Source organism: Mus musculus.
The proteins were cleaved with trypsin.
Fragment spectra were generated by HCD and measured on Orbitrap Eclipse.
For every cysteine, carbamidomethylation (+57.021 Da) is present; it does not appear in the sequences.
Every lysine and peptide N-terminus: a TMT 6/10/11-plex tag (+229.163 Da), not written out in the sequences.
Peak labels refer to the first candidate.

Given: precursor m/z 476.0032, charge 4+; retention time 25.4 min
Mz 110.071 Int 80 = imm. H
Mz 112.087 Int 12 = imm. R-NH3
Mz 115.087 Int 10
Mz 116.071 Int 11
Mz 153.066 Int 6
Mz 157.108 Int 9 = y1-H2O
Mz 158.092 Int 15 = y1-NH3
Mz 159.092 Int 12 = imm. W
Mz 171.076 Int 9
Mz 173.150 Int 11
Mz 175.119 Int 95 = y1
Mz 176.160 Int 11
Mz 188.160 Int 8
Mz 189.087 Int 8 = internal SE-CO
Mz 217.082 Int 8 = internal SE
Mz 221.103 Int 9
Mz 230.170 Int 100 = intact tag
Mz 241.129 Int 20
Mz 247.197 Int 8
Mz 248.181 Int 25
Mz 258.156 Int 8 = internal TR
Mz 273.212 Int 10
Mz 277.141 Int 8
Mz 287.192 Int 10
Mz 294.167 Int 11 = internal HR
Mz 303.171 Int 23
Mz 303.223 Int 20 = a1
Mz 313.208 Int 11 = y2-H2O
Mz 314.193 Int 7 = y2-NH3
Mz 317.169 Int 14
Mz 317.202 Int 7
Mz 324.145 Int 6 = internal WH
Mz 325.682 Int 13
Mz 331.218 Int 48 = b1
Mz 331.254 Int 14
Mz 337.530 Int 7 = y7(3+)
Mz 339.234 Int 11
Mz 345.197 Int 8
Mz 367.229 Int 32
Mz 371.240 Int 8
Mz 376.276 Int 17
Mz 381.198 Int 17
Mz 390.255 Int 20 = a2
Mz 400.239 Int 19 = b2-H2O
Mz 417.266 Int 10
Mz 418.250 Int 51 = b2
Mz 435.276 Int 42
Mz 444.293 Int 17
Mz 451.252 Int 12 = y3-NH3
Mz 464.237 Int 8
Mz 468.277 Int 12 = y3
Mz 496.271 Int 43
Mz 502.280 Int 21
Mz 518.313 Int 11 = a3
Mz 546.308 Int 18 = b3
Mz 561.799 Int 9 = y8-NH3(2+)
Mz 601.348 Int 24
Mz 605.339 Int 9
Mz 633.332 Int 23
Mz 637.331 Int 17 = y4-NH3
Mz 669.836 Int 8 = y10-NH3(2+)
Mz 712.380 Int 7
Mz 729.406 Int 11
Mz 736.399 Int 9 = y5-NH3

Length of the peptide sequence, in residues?
13 residues.

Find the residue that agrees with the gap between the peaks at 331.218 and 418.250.
The gap amounts to 87.032; the matching residue is serine (S) at residue mass 87.032.

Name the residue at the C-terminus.
That is arginine (R).

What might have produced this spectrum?
1. TSQSEETRVWHRR	very strong

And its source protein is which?
Calcium/calmodulin-dependent protein kinase type II subunit beta (Camk2b, P28652), residues 510 to 522; number of other genes with the same peptide: 1.

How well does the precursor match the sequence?
Calc. m/z 476.0039, error -1.6 ppm.

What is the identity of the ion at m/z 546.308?
The annotation at m/z 546.308 is b3, which stands for the first 3 residues (TSQ), charge 1+.

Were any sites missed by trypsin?
Number missed: 2, directly after R8 and R12.